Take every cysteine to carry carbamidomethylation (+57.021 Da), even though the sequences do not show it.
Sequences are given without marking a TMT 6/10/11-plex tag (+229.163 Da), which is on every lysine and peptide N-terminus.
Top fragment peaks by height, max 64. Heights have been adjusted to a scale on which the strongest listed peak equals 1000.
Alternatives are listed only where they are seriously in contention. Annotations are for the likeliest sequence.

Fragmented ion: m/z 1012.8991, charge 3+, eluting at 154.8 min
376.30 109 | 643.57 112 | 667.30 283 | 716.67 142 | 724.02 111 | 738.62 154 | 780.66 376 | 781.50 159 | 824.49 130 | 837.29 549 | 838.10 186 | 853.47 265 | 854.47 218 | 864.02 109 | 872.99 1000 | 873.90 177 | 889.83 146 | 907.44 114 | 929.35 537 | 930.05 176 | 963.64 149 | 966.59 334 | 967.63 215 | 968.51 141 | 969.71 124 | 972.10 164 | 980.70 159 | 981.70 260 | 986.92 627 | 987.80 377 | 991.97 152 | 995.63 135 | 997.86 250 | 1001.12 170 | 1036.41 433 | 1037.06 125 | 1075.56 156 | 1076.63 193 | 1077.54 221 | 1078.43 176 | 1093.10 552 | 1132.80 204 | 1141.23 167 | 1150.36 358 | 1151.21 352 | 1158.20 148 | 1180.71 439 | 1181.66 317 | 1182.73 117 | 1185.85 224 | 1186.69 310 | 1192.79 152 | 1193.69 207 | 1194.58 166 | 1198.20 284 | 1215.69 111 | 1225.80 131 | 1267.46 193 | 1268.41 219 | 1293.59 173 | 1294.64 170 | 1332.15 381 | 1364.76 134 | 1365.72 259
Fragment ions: 376.30 (y1), 667.30 (y3), 738.62 (y4), 780.66 (b9(2+)), 837.29 (b10(2+)), 853.47 (y5), 929.35 (b12(2+)), 966.59 (y6), 967.63 (y6 M+1), 986.92 (b13(2+)), 1036.41 (b14(2+)), 1093.10 (b15(2+)), 1141.23 (b16-H2O(2+)), 1150.36 (b16(2+)), 1180.71 (y8), 1181.66 (y8 M+1), 1185.85 (b17(2+)), 1267.46 (b18(2+)), 1293.59 (y9), 1294.64 (y9 M+1), 1364.76 (y10)
Rank 1: MKELEENLNIAIDVIDAYQK, confident, 99%
Modifications: only the fixed ones; Elemental formula: C127[13C]12H229N28[15N]3O41S; Share of listed intensity explained: 43%; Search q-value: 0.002; From protein: Ataxin-10 (ATXN10, Q9UBB4); Position in protein: 190-209; Order taken from the database: M1-N9

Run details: The sample was taken from Homo sapiens. The digestion used trypsin. The spectra come from Orbitrap Fusion Lumos, and fragmentation was by CID. The fragment scans are low resolution (about ±0.5 m/z).